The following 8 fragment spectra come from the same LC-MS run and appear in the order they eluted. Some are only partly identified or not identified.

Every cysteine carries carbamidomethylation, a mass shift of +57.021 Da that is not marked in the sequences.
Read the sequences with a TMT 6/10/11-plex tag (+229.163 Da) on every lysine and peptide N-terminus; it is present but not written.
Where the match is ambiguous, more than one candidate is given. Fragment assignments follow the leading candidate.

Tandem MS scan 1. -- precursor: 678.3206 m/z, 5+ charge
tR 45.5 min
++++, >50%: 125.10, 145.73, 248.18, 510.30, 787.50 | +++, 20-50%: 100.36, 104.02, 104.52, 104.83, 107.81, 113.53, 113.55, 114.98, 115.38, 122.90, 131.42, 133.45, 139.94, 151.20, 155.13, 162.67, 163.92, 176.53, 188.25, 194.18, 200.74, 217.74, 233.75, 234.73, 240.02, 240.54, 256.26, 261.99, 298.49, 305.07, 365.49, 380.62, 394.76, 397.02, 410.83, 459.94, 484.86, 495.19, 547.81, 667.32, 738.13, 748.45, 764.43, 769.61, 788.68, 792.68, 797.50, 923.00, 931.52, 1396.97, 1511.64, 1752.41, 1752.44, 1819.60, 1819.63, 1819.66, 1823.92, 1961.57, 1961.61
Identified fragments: none
Call: unknown

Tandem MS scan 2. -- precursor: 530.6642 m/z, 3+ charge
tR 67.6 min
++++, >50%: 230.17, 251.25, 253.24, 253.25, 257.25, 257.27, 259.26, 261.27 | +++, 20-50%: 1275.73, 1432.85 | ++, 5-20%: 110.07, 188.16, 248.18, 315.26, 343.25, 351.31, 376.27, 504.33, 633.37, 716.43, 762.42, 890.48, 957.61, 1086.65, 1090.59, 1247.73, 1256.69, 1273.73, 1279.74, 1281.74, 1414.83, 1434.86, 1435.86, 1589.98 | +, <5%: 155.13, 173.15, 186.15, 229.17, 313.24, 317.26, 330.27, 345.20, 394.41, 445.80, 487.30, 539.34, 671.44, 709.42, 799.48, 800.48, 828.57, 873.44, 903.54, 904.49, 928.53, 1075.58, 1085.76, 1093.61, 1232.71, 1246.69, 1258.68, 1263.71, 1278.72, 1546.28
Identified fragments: 376.27 y(1)+ +K; 504.33 y(2)+ +Q; 633.37 y(3)+ +E; 762.42 y(4)+ +E; 890.48 y(5)+ +Q; 1247.73 y(6)+ +K; 343.25 b(1)+ +I; 828.57 b(3)+ +KQ; 957.61 b(4)+ +E; 1086.65 b(5)+ +E; 487.30 y(2)-NH3+; 873.44 y(5)-NH3+; 315.26 a(1)+; 1589.98 prec+; 230.17 cleaved tag
Call: IKQEEQK, 55%; LKQEEQK, 30%
The sequence fits with Ile and with Leu.

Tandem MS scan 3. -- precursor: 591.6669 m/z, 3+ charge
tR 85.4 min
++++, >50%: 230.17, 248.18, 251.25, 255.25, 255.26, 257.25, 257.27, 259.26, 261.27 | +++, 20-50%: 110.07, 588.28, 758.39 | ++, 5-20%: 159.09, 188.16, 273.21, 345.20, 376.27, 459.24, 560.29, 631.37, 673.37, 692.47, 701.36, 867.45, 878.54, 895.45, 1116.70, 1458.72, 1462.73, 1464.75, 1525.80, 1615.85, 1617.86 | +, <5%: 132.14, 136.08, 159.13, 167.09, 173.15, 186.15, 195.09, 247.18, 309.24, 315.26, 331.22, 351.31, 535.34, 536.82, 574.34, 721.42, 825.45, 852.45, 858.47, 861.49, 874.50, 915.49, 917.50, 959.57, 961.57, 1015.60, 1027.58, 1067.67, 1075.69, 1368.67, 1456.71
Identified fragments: none
Call: no confident match

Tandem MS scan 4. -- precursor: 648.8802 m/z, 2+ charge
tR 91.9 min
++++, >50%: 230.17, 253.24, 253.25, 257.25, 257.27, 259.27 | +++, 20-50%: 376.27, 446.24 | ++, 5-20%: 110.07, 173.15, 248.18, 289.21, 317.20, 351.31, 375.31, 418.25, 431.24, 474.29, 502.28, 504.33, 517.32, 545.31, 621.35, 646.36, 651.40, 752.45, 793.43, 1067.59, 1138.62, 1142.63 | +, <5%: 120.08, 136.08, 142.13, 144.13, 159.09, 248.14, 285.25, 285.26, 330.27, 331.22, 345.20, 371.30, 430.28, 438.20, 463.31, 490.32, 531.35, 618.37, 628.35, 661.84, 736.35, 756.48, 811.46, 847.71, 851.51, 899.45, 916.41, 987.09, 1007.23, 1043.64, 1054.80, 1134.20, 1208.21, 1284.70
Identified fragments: 376.27 y(1)+ +K; 504.33 y(2)+ +Q; 651.40 y(3)+ +F; 752.45 y(4)+ +T; 851.51 y(5)+ +V; 317.20 b(1)+ +S; 446.24 b(2)+ +E; 545.31 b(3)+ +V; 646.36 b(4)+ +T; 793.43 b(5)+ +F; 628.35 b(4)-H2O+; 289.21 a(1)+; 418.25 a(2)+; 517.32 a(3)+; 618.37 a(4)+; 120.08 immonium F; 230.17 cleaved tag
Call: SEVTFQK, 90%

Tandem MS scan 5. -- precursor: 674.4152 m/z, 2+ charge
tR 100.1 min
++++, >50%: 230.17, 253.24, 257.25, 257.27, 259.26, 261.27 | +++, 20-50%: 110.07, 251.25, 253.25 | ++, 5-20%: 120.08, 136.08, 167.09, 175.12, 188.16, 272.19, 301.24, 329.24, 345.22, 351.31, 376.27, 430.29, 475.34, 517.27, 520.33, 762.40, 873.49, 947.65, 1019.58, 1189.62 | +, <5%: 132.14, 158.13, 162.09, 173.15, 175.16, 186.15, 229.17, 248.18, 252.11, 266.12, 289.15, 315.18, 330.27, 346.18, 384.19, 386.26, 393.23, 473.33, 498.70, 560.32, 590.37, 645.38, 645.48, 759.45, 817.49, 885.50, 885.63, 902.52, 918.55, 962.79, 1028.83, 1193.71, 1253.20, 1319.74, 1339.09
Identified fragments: 376.27 y(1)+ +K; 475.34 y(2)+ +V; 590.37 y(3)+ +D; 817.49 y(6)+ +GGL; 918.55 y(7)+ +T; 1019.58 y(8)+ +T; 329.24 b(1)+ +V; 430.29 b(2)+ +T; 645.38 b(5)+ +TGG; 873.49 b(7)+ +LD; 301.24 a(1)+; 230.17 cleaved tag
Call: VTTGGLDVK, 90%

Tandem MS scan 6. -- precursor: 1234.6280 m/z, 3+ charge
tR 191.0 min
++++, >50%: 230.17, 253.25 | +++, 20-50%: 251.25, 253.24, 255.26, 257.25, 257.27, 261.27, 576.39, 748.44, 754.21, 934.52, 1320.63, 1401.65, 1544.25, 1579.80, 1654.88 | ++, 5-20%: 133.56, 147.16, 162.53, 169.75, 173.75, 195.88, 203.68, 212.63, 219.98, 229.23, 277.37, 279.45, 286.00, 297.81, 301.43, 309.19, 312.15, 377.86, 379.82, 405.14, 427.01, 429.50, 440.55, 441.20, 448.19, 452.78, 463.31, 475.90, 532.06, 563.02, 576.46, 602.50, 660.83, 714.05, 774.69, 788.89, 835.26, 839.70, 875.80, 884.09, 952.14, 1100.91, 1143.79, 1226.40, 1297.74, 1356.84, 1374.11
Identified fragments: 463.31 y(2)+ +SK; 576.39 y(3)+ +L; 748.44 y(5)+ +GD; 934.52 y(6)+ +W; 788.89 b(11)++; 230.17 cleaved tag
Call: GKEDDSDNLGSILSPVDEFQYWGDLSK, 60%; something else, 40%

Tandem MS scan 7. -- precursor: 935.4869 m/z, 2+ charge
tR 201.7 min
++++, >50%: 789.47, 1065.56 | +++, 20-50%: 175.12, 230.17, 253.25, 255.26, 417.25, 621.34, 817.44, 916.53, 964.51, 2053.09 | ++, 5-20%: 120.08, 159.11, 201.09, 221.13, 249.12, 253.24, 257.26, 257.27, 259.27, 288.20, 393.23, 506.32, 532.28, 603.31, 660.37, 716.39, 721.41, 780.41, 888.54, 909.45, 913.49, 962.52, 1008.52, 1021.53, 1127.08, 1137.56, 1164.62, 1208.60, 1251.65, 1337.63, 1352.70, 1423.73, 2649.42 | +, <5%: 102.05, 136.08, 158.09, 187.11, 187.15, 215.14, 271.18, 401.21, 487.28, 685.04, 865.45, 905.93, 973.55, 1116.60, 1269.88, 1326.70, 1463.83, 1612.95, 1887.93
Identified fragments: none
Call: none found

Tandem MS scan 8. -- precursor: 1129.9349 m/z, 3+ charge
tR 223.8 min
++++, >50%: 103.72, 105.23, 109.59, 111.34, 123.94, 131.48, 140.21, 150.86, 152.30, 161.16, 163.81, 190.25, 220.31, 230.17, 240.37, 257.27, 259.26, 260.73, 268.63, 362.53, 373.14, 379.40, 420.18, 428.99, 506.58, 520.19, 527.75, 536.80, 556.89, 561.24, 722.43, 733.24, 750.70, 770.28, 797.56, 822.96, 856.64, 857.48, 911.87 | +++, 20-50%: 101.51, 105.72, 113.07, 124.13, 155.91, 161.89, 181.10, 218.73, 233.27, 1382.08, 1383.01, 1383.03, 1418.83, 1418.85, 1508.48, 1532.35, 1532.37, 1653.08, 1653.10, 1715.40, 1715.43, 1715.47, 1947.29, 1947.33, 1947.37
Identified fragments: none
Call: unknown

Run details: The biological source of the sample is Mytilus galloprovincialis. Conditions of this sample: material: oocytes; multiplexed conditions: seawater control, DMSO 1.5 M, ethylene glycol 1.5 M, each cryoprotectant with flash freezing or monitored slow freezing; fraction: 5. Digested with trypsin. The data come from LTQ Orbitrap Elite.